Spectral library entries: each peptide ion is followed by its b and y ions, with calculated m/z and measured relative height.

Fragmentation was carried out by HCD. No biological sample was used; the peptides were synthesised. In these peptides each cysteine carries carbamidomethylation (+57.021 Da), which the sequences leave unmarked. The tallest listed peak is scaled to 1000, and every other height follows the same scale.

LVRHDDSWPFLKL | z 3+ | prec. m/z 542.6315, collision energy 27
132.102  95 [y(1)]
213.160  35 [b(2)]
253.664  23 [b(4) 2+]
260.197  330 [y(2)]
309.205  645 [y(5) 2+]
311.177  86 [b(5) 2+]
368.690  345 [b(6) 2+]
369.261  28 [b(3)]
373.281  115 [y(3)]
402.244  51 [y(6) 2+]
412.206  318 [b(7) 2+]
505.246  646 [b(8) 2+]
506.320  46 [b(4)]
520.349  118 [y(4)]
553.773  204 [b(9) 2+]
617.402  1000 [y(5)]
621.347  40 [b(5)]
627.307  318 [b(10) 2+]
683.849  157 [b(11) 2+]
707.367  54 [y(11) 2+]
736.374  94 [b(6)]
747.896  24 [b(12) 2+]
756.902  81 [y(12) 2+]
803.481  45 [y(6)]
823.406  323 [b(7)]
890.513  44 [y(7)]
1005.540  21 [y(8)]
1009.485  302 [b(8)]
1120.567  10 [y(9)]
1253.606  41 [b(10)]
1366.690  11 [b(11)]

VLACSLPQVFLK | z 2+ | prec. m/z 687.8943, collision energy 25
147.113  71 [y(1)]
213.160  536 [b(2)]
260.197  72 [y(2)]
284.197  205 [b(3)]
366.226  10 [y(6) 2+]
407.265  150 [y(3)]
444.228  87 [b(4)]
506.334  39 [y(4)]
531.260  62 [b(5)]
546.299  200 [y(9) 2+]
581.818  300 [y(10) 2+]
634.392  24 [y(5)]
638.360  113 [y(11) 2+]
644.344  134 [b(6)]
731.445  1000 [y(6)]
844.529  184 [y(7)]
869.455  16 [b(8)]
931.561  565 [y(8)]
968.523  40 [b(9)]
1091.592  419 [y(9)]
1115.592  26 [b(10)]
1162.629  753 [y(10)]
1228.676  21 [b(11)]
1275.713  20 [y(11)]

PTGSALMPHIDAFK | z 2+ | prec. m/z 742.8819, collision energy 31
147.113  53 [y(1)]
199.108  317 [b(2)]
256.129  45 [b(3)]
294.181  40 [y(2)]
343.161  110 [b(4)]
365.218  113 [y(3)]
414.198  125 [b(5)]
480.245  152 [y(4)]
527.282  176 [b(6)]
560.776  41 [b(11) 2+]
593.329  156 [y(5)]
596.295  87 [b(12) 2+]
658.323  100 [b(7)]
730.388  140 [y(6)]
827.441  1000 [y(7)]
958.482  391 [y(8)]
1071.566  227 [y(9)]
1120.546  33 [b(11)]
1142.603  138 [y(10)]
1229.635  90 [y(11)]
1286.656  288 [y(12)]

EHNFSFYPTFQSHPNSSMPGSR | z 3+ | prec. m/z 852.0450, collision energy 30
175.119  28 [y(1)]
267.109  614 [b(2)]
381.152  224 [b(3)]
416.225  207 [y(4)]
528.220  97 [b(4)]
535.246  32 [y(10) 2+]
547.266  72 [y(5)]
634.298  38 [y(6)]
716.325  107 [y(13) 2+]
721.330  29 [y(7)]
762.321  40 [b(6)]
815.376  727 [y(15) 2+]
835.373  48 [y(8)]
896.907  320 [y(16) 2+]
925.384  44 [b(7)]
932.425  1000 [y(9)]
970.441  132 [y(17) 2+]
1013.957  278 [y(18) 2+]
1069.484  114 [y(10)]
1087.492  150 [y(19) 2+]
1144.513  154 [y(20) 2+]
1156.516  126 [y(11)]
1284.575  41 [y(12)]
1532.691  29 [y(14)]
1629.744  172 [y(15)]

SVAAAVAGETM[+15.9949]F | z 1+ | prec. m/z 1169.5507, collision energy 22
313.122  77 [y(2)]
329.182  32 [b(4)]
400.219  169 [b(5)]
414.169  152 [y(3)]
499.287  348 [b(6)]
543.212  31 [y(4)]
570.325  400 [b(7)]
600.233  279 [y(5)]
627.346  145 [b(8)]
671.271  1000 [y(6)]
756.389  557 [b(9)]
770.339  316 [y(7)]
841.376  184 [y(8)]
857.436  367 [b(10)]
912.413  160 [y(9)]
983.450  181 [y(10)]
1004.472  259 [b(11)]

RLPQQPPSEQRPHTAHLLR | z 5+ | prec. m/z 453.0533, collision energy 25
175.119  19 [y(1)]
184.126  20 [b(3) 2+]
248.156  103 [b(4) 2+]
269.677  16 [y(4) 2+]
270.192  199 [b(2)]
312.185  35 [b(5) 2+]
367.245  18 [b(3)]
401.287  6 [y(3)]
410.239  7 [y(10) 3+]
482.264  38 [y(12) 3+]
495.304  244 [b(4)]
514.615  417 [y(13) 3+]
538.346  5 [y(4)]
546.966  1000 [y(14) 3+]
609.383  6 [y(5)]
614.855  38 [y(10) 2+]
620.991  85 [b(16) 3+]
623.362  87 [b(5)]
679.376  24 [y(11) 2+]
710.431  7 [y(6)]
722.892  100 [y(12) 2+]
771.418  219 [y(13) 2+]

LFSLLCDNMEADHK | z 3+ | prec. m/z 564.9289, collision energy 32
147.113  165 [y(1)]
261.160  540 [b(2)]
284.172  760 [y(2)]
348.192  285 [b(3)]
399.199  203 [y(3)]
461.276  45 [b(4)]
470.236  375 [y(4)]
560.213  590 [y(9) 2+]
599.278  431 [y(5)]
616.755  642 [y(10) 2+]
673.297  132 [y(11) 2+]
716.813  250 [y(12) 2+]
730.319  257 [y(6)]
790.348  100 [y(13) 2+]
844.362  401 [y(7)]
959.389  722 [y(8)]
1119.419  1000 [y(9)]
1232.503  400 [y(10)]

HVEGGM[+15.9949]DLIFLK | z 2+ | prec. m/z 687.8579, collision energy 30
147.113  241 [y(1)]
237.135  1000 [b(2)]
260.197  244 [y(2)]
366.177  100 [b(3)]
371.645  66 [b(7) 2+]
407.265  373 [y(3)]
423.199  19 [b(4)]
428.187  135 [b(8) 2+]
480.220  15 [b(5)]
484.729  94 [b(9) 2+]
520.349  84 [y(4)]
558.263  26 [b(10) 2+]
619.328  13 [y(11) 2+]
627.255  19 [b(6)]
633.433  132 [y(5)]
742.282  207 [b(7)]
748.460  23 [y(6)]
855.367  260 [b(8)]
895.496  6 [y(7)]
952.517  23 [y(8)]
968.451  303 [b(9)]
1009.539  153 [y(9)]
1115.519  197 [b(10)]
1138.581  561 [y(10)]
1228.603  60 [b(11)]
1237.650  148 [y(11)]